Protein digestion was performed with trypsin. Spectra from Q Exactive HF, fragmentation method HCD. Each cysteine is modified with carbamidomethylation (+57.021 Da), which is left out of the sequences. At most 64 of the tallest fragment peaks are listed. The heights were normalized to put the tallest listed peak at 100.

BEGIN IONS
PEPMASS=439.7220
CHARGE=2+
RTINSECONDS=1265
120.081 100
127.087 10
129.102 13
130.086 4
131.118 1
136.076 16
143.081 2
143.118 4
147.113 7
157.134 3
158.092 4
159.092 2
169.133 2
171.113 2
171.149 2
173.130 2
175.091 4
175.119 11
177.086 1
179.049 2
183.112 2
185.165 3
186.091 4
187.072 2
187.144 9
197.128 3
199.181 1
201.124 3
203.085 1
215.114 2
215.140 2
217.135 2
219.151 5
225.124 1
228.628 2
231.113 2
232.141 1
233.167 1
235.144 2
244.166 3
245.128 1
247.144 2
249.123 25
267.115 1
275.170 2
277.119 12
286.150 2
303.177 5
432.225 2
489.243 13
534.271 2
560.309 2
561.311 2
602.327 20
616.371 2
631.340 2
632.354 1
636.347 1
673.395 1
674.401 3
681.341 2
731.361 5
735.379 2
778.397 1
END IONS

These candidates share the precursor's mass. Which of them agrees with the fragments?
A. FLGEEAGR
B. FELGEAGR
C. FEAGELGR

B, FELGEAGR. Ion types: b and y; matched: 5 for A, 9 for B and 5 for C.

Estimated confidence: 99%
Labelled peaks:
| m/z | ion |
|---|---|
| 175.119 | y1 |
| 232.141 | y2 |
| 303.177 | y3 |
| 432.225 | y4 |
| 489.243 | y5 |
| 245.128 | y5^2 |
| 602.327 | y6 |
| 731.361 | y7 |
| 277.119 | b2 |
| 158.092 | y1-17 |
| 215.114 | y2-17 |
| 286.150 | y3-17 |
| 249.123 | a2 |
| 143.118 | internal-LG-28 |
| 171.113 | internal-LG |
| 187.072 | internal-GE |
| 120.081 | immonium F |